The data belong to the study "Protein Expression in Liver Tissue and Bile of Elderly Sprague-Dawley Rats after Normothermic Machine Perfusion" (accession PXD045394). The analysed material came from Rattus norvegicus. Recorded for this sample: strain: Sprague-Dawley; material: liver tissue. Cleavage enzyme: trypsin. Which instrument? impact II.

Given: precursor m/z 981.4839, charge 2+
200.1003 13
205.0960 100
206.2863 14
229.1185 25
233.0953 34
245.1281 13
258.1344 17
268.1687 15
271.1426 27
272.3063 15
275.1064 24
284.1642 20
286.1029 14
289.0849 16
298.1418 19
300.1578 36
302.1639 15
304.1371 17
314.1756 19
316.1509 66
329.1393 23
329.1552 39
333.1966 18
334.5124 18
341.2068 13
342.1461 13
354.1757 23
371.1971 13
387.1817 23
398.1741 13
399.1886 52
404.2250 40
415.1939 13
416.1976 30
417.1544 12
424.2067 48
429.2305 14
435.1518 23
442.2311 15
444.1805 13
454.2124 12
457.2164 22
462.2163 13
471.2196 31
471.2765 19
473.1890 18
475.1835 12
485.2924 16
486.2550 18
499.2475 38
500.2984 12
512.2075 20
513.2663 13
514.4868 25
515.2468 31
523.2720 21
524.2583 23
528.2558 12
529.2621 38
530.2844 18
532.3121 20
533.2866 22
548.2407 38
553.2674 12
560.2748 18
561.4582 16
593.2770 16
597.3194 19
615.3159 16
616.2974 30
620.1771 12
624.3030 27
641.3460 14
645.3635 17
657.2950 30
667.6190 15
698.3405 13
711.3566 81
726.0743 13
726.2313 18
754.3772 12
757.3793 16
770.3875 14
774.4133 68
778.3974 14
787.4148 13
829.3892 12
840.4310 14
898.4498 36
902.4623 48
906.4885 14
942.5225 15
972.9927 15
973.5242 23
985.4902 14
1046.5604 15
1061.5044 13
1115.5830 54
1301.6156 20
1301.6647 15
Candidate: TMLDSLWAAAQELQAWK
Match confidence: 0.99
Could also be: none close
Mods: none
Monoisotopic mass: 1960.9717 Da
From protein: Triokinase/FMN cyclase (Tkfc, Q4KLZ6)
Precursor neutral mass: 1960.953 Da
Marked peaks: b2 (233.0953), y2 (333.1966), y3 (404.2250), b5 (548.2407), y5 (645.3635), y6-NH3 (757.3793), y6 (774.4133), b7-H2O (829.3892), y7 (902.4623), prec-NH3^2 (972.9927), y8 (973.5242), y10 (1115.5830), y11 (1301.6647)